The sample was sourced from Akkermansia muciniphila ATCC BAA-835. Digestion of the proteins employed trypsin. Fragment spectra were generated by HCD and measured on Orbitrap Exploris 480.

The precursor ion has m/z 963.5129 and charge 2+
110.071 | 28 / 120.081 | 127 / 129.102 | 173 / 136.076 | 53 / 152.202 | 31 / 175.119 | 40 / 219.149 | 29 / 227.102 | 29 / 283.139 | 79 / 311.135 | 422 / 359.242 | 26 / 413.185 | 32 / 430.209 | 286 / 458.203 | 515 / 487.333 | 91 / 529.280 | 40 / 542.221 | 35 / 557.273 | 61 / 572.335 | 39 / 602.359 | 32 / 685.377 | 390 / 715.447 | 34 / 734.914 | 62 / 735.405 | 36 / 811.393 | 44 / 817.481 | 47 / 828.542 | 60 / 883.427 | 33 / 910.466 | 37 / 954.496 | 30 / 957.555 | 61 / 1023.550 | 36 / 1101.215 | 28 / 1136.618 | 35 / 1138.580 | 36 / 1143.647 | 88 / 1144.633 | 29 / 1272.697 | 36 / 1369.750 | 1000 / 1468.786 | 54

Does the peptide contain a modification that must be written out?
Yes. Modification entry: cyclisation to pyroglutamate on the N-terminus.

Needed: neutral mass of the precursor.
Using (m/z − 1.00728) × 2, the mass is 1925.011 Da.

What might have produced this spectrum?
[Gln->pyro-Glu]-QAGAFVPEWELLDKAIR
Match confidence: 99%

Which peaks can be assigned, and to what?
m/z 120.081: imm. F
m/z 175.119: y1
m/z 227.102: internal-PE
m/z 283.139: a4
m/z 311.135: b4
m/z 359.242: y3
m/z 413.185: internal-PEW
m/z 430.209: a5
m/z 458.203: b5
m/z 487.333: y4
m/z 529.280: a6
m/z 542.221: internal-PEWE
m/z 557.273: b6
m/z 572.335: y9++
m/z 602.359: y5
m/z 685.377: y11++
m/z 715.447: y6
m/z 734.914: y12++
m/z 811.393: b15-NH3++
m/z 828.542: y7
m/z 954.496: precursor-H2O++
m/z 1143.647: y9
m/z 1272.697: y10
m/z 1369.750: y11

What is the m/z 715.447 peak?
The signal at m/z 715.447 corresponds to y6, namely the last 6 residues (LDKAIR), charge 1+.

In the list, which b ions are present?
b4, b5 and b6.